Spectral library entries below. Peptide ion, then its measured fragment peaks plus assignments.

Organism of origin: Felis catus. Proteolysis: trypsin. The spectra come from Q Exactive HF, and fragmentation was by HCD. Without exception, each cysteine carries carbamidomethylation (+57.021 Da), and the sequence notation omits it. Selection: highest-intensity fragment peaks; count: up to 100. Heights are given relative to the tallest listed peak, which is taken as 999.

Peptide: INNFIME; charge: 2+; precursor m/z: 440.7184
66.892 [25]
69.856 [24]
70.030 [24]
70.066 [173]
71.827 [21]
72.082 [196]
74.061 [25]
77.402 [22]
84.045 [196] (E-H2O immonium)
84.082 [47]
86.097 [999] (L/I immonium)
101.072 [49]
102.056 [181] (E immonium)
104.053 [382] (M immonium)
109.582 [26]
112.088 [40]
120.081 [453] (F immonium)
127.087 [24]
129.103 [35]
130.050 [136] (y1-H2O)
136.076 [201]
143.119 [29]
147.114 [28]
148.061 [334] (y1)
158.093 [30]
165.338 [20]
171.114 [43]
173.056 [83]
173.129 [40]
175.119 [255]
183.077 [33]
183.114 [27]
186.124 [37]
197.129 [111]
200.103 [136]
201.123 [32]
207.113 [32]
209.227 [74]
209.250 [61]
214.085 [32]
215.140 [118]
228.134 [118] (b2)
229.094 [34] (internal-NN)
232.140 [27]
265.118 [45]
274.186 [29]
279.102 [28] (y2)
288.204 [23]
342.178 [129] (b3)
376.163 [91] (internal-NNF)
461.248 [21] (a4)
473.282 [129]
489.248 [39] (b4)
620.336 [30]
638.323 [123]
673.540 [26]
767.363 [32]
Match confidence: 90%

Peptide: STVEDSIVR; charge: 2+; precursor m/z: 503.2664
70.066 [365]
72.082 [999] (V immonium)
74.061 [79] (T immonium)
84.045 [76] (E-H2O immonium)
84.082 [139]
86.097 [907] (L/I immonium)
98.061 [40]
101.071 [155]
102.056 [38] (E immonium)
104.053 [172]
110.072 [25]
115.087 [78]
116.071 [138]
119.082 [41]
120.081 [31]
129.066 [47]
129.103 [289]
130.087 [133]
136.076 [109]
143.082 [114]
143.118 [33]
147.113 [359]
157.134 [70]
158.093 [25] (y1-NH3)
161.092 [158] (a2)
171.077 [110] (b2-H2O)
171.149 [142]
173.128 [74]
175.119 [142] (y1)
183.113 [28]
185.093 [22]
185.129 [55]
185.165 [633]
187.072 [26]
187.144 [244]
189.087 [156] (b2)
198.123 [62]
199.108 [23]
199.145 [32]
200.103 [75]
201.069 [38]
201.123 [96]
209.021 [29]
213.160 [207]
215.140 [60]
216.098 [27]
218.150 [97]
219.081 [39]
225.124 [157]
226.121 [197]
228.135 [22]
229.119 [42]
230.114 [28]
242.150 [34]
243.134 [109]
244.094 [53]
247.074 [47]
248.161 [40]
257.161 [37] (y2-NH3)
258.146 [24]
260.197 [85]
261.200 [104]
262.141 [32]
270.145 [62] (b3-H2O)
274.188 [28] (y2)
286.141 [23]
302.099 [30]
308.198 [27]
315.130 [168]
319.161 [23]
343.162 [52]
345.213 [30]
353.182 [25]
357.220 [22]
378.168 [33]
381.214 [185]
386.205 [57]
414.200 [82]
436.255 [25]
449.203 [31]
454.264 [39]
474.304 [152] (y4)
480.283 [66]
485.313 [35]
489.197 [26]
574.354 [23]
577.263 [24]
582.361 [307]
589.332 [151] (y5)
595.308 [88]
700.360 [40] (y6-H2O)
706.341 [34]
718.374 [212] (y6)
723.371 [56]
760.418 [26]
790.366 [68]
794.404 [270]
817.441 [145] (y7)
875.448 [29]
907.486 [45]
Match confidence: 99%

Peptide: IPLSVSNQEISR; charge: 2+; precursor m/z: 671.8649
101.072 [98] (Q immonium)
102.056 [73] (E immonium)
104.053 [105]
110.788 [41]
120.081 [72]
126.055 [75]
129.102 [290]
130.087 [97]
136.076 [197]
145.097 [64]
147.077 [243]
147.113 [250]
155.118 [774]
169.134 [102]
173.092 [61]
173.129 [310]
175.119 [243] (y1)
178.049 [44]
183.149 [999] (a2)
184.073 [49]
187.107 [83]
197.129 [239]
201.124 [75]
203.122 [938]
204.134 [94]
208.333 [363]
211.144 [759] (b2)
221.982 [50]
229.802 [46]
231.117 [571]
244.093 [108]
244.167 [97]
246.153 [57]
257.161 [57]
258.145 [200]
272.115 [45]
275.171 [256]
280.165 [204] (internal-PLS-H2O)
298.178 [248] (internal-PLS)
303.402 [67]
339.203 [230]
343.199 [93]
344.200 [202]
375.232 [94] (y3)
393.247 [61] (b4-H2O)
430.160 [68]
485.239 [70] (internal-NQEI)
485.310 [963]
504.280 [73] (y4)
510.290 [80]
529.226 [102]
580.297 [63]
584.376 [92]
606.320 [82] (y11-H2O^2)
615.328 [89] (y11^2)
722.124 [52]
746.382 [56] (y6)
833.416 [517] (y7)
932.477 [217] (y8)
1013.527 [59]
1019.512 [863] (y9)
1132.599 [332] (y10)
1229.649 [97] (y11)
Match confidence: 99%

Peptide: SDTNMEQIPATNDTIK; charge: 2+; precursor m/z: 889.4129
126.056 [94]
129.067 [34]
129.102 [35] (y1-H2O)
138.056 [92]
147.113 [95] (y1)
157.061 [30]
160.178 [21]
167.034 [29]
168.067 [30]
169.097 [42] (internal-PA)
175.072 [43] (a2)
175.119 [92]
179.034 [32]
186.077 [32]
188.534 [22]
197.044 [42]
197.129 [25]
199.072 [30] (internal-DT-H2O)
203.067 [106] (b2)
204.087 [110]
216.098 [151] (internal-TN)
217.084 [33] (internal-DT)
226.118 [29]
227.176 [44]
242.151 [32] (internal-QI)
246.091 [33] (internal-NM)
256.128 [37]
258.109 [28] (internal-EQ)
270.146 [30] (internal-PAT)
274.094 [167]
275.517 [27]
286.104 [54] (b3-H2O)
286.141 [27]
302.089 [43]
304.114 [33] (b3)
313.116 [34] (internal-DTN-H2O)
331.125 [44] (internal-DTN)
345.213 [43]
347.136 [37] (internal-TNM)
355.125 [25]
361.242 [33] (y3)
382.135 [28]
384.187 [28] (internal-PATN)
389.151 [46] (internal-MEQ)
400.144 [50] (b4-H2O)
401.132 [32] (b4-NH3)
418.157 [32] (b4)
448.447 [27]
456.176 [24]
473.200 [100]
476.270 [49] (y4)
499.217 [142] (internal-PATND)
513.319 [26]
516.234 [33]
549.200 [91] (b5)
582.255 [48]
590.314 [38] (y5)
600.256 [44]
661.219 [55] (b6-NH3)
691.358 [57] (y6)
695.345 [46]
713.341 [33]
747.309 [321]
762.398 [44] (y7)
767.402 [45]
785.000 [32]
841.439 [44] (y8-H2O)
842.428 [46] (y8-NH3)
859.453 [999] (y8)
972.537 [127] (y9)
973.501 [43]
1083.587 [36]
1100.594 [50] (y10)
1108.585 [36]
1229.633 [130] (y11)
1303.598 [33]
Match confidence: 99%